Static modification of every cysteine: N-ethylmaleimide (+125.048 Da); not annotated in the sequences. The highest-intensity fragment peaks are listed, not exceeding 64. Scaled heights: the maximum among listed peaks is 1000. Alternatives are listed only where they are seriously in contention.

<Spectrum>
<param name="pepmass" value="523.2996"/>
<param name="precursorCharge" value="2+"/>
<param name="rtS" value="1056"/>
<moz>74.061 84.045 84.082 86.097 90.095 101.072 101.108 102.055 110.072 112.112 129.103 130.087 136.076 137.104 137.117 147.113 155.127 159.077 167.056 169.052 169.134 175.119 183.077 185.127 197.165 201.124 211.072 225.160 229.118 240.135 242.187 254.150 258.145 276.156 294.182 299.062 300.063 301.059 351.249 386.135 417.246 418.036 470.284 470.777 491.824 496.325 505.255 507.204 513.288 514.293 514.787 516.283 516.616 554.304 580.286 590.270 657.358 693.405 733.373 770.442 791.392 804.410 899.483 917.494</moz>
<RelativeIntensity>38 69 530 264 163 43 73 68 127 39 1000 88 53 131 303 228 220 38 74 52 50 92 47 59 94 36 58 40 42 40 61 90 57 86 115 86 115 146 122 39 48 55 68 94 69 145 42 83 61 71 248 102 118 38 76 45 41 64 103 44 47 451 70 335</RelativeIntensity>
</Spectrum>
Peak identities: 147.113: y1, 276.156: y2, 733.373: y6, 804.410: y7, 917.494: y8, 242.187: b2, 657.358: b6, 770.442: b7, 899.483: b8, 129.103: y1-H2O, 130.087: y1-NH3, 258.145: y2-H2O, 225.160: b2-NH3, 101.108: a1, 514.293: precursor-H2O^2, 514.787: precursor-NH3^2, 84.045: Imm-E-H2O, 84.082: Imm-K-NH3, 86.097: Imm-L/I, 101.072: Imm-Q, 102.055: Imm-E
Peptide call: KLASQEIEK
Posterior probability: 0.99
Not ruled out: none found
Modified residues: none
Elemental formula: C45H80N12O16
Calculated mass: 1044.5815 Da
Precursor error: +3.0 ppm
Intensity explained: 52%
Bonds covered: 6 of 8
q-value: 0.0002
Neutral mass: 1044.585 Da
Stretches of unproven order: S4-E6

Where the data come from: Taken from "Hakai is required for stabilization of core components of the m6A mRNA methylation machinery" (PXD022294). The sample comes from Drosophila melanogaster. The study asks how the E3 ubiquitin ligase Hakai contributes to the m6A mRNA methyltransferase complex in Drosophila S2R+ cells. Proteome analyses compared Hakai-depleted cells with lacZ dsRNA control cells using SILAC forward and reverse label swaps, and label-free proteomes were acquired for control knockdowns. Conditions of this sample: strain: S2R+; material: cells; silac mix: Hakai knockdown (heavy) vs lacZ control knockdown (light), forward. The digestion used trypsin. Tandem mass spectra were obtained on Q Exactive Plus by means of HCD fragmentation.